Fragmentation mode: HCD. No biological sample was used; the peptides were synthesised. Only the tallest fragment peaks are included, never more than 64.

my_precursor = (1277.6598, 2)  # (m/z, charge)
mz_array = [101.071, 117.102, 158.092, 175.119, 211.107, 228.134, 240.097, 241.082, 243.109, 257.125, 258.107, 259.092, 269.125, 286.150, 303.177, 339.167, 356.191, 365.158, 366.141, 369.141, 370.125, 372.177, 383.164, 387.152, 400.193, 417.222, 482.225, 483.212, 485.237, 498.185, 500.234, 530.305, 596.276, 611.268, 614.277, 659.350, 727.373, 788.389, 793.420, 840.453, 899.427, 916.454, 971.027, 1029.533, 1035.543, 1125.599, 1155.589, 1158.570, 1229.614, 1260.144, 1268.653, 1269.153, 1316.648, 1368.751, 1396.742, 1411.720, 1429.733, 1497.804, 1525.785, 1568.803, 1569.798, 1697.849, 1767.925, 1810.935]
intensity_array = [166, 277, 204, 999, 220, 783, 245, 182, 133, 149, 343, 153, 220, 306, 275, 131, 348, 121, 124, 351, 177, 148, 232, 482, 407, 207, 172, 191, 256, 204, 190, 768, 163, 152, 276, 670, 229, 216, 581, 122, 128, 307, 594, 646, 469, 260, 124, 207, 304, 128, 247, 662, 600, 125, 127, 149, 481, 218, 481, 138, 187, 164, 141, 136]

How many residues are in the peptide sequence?
Length: 21 residues.

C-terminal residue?
R (arginine).

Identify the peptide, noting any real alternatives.
VQQEELLERLSAEIQEELNQR
Match confidence: 99%
Also possible: n/a

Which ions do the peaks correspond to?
{"imm(Q)": 101.07, "y1-NH3": 158.09, "y1": 175.12, "b2-NH3": 211.11, "b2": 228.13, "int QE-H2O": 240.10, "int EE-H2O": 241.08, "int NQ": 243.11, "int QQ": 257.13, "int QE": 258.11, "int EE": 259.09, "y2-NH3": 286.15, "y2": 303.18, "b3-NH3": 339.17, "b3": 356.19, "int QEE-H2O": 369.14, "int EEL": 372.18, "int QEE": 387.15, "y3-NH3": 400.19, "y3": 417.22, "b4": 485.24, "int QEEL": 500.23, "y4": 530.31, "b5-H2O": 596.28, "b5": 614.28, "y5": 659.35, "b6": 727.37, "y6": 788.39, "y13^2+": 793.42, "b7": 840.45, "y7-NH3": 899.43, "y7": 916.45, "y16^2+": 971.03, "y8": 1029.53, "y17^2+": 1035.54, "b9": 1125.60, "y19-NH3^2+": 1155.59, "y9": 1158.57, "y10": 1229.61, "parent-H2O^2+": 1268.65, "parent-NH3^2+": 1269.15, "y11": 1316.65, "a12": 1368.75, "b12": 1396.74, "y12-H2O": 1411.72, "y12": 1429.73, "b13": 1525.79, "y13-NH3": 1568.80, "y13-NH3 isotope": 1569.80, "y14-NH3": 1697.85, "y15-NH3": 1810.94}

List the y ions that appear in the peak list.
y1, y2, y3, y4, y5, y6, y7, y8, y9, y10, y11, y12, y13, y16 and y17.

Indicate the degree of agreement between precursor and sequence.
By calculation the m/z is 1277.6590, which means an error of +0.6 ppm.

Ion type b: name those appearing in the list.
b2, b3, b4, b5, b6, b7, b9, b12 and b13.

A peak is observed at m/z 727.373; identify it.
The ion observed at m/z 727.373 is b6. It represents the first 6 residues (VQQEEL), charge 1+.